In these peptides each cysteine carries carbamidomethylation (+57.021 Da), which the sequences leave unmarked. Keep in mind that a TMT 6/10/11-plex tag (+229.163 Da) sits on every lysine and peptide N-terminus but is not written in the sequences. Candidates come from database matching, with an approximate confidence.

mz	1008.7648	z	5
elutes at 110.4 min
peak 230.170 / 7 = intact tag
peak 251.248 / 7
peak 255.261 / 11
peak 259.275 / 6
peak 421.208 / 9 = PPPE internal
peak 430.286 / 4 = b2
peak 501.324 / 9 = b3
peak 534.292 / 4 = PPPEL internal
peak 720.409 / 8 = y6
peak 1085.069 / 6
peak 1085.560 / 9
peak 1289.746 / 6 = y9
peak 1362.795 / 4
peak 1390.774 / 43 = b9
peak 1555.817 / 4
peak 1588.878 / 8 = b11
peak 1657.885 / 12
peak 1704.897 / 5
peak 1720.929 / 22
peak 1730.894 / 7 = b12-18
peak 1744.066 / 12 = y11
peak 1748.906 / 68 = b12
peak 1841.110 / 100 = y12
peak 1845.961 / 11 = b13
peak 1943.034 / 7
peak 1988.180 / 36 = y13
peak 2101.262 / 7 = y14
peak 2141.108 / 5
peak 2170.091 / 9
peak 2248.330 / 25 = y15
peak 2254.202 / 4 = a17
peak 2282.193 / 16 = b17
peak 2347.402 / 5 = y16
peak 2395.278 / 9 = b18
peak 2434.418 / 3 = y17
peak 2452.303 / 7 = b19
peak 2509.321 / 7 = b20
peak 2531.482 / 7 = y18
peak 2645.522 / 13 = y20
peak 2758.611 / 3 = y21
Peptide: TVAPSTCSKPTCPPPELLGGPSVFIFPPKPKDTLMISR, probability 99%
Modified residues: only the fixed ones | Formula: C218[13C]16H380N50[15N]4O61S3 | Theoretical neutral mass: 5038.7873 Da | Error: +0.1 ppm | Intensity explained: 80% | Bonds covered: 19 of 37 | Residues the ladder does not order: T1-V2, P4-K9, P10-T11, P14-L17, P28-K29, P30-D32, T33-R38

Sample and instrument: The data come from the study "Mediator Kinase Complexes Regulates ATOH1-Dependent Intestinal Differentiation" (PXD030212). Biological source: Mus musculus. The sample: material: small intestinal organoids. Peptides were produced with trypsin as the protease. Source instrument: Orbitrap Exploris 480.